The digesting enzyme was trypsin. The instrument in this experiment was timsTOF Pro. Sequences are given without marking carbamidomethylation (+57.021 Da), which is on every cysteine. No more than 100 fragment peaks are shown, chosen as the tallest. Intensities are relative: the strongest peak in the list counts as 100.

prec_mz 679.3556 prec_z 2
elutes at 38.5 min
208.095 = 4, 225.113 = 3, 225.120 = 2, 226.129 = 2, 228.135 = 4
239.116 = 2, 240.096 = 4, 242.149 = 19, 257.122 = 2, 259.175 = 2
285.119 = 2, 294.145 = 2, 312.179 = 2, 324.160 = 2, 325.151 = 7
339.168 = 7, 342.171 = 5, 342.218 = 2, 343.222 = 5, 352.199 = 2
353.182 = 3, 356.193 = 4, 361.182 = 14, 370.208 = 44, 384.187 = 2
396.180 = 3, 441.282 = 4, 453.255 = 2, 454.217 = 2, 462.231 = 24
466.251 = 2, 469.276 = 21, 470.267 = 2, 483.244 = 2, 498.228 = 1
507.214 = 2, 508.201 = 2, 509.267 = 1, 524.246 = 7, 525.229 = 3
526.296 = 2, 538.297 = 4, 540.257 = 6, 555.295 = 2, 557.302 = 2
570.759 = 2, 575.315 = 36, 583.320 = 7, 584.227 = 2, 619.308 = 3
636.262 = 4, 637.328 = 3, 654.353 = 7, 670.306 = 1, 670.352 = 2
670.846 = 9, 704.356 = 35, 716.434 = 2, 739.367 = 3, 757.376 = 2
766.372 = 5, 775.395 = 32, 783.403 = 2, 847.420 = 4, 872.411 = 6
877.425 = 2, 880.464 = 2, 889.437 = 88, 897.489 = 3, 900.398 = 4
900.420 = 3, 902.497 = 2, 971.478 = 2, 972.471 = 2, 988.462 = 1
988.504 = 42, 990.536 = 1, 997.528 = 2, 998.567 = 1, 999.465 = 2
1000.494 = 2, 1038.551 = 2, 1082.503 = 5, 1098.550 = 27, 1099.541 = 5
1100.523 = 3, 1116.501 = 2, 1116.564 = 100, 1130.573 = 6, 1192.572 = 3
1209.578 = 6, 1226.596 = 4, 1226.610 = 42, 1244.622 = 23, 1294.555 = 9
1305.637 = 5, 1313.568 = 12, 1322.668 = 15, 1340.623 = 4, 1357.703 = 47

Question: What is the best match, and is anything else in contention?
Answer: IQQVNAELTGER
ID confidence: 0.99

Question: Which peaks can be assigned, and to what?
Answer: 225.120 b(2)-NH3, 228.135 int QV, 242.149 b(2), 257.122 int QQ, 352.199 b(3)-H2O, 353.182 b(3)-NH3, 356.193 int QQV, 361.182 y(3), 370.208 b(3), 441.282 a(4), 462.231 y(4), 469.276 b(4), 557.302 y(5)-H2O, 575.315 y(5), 583.320 b(5), 637.328 b(6)-NH3, 654.353 b(6), 670.352 precursor-H2O++, 670.846 precursor-NH3++, 704.356 y(6), 757.376 y(7)-H2O, 766.372 b(7)-NH3, 775.395 y(7), 783.403 b(7), 872.411 y(8)-NH3, 889.437 y(8), 971.478 y(9)-NH3, 988.504 y(9), 997.528 b(9), 1098.550 y(10)-H2O, 1099.541 y(10)-NH3, 1116.564 y(10), 1226.610 y(11)-H2O, 1244.622 y(11), 1357.703 precursor

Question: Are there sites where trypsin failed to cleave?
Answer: Zero.

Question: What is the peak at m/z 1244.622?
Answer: The identity of the m/z 1244.622 peak is y(11): the last 11 residues (QQVNAELTGER), charge 1+.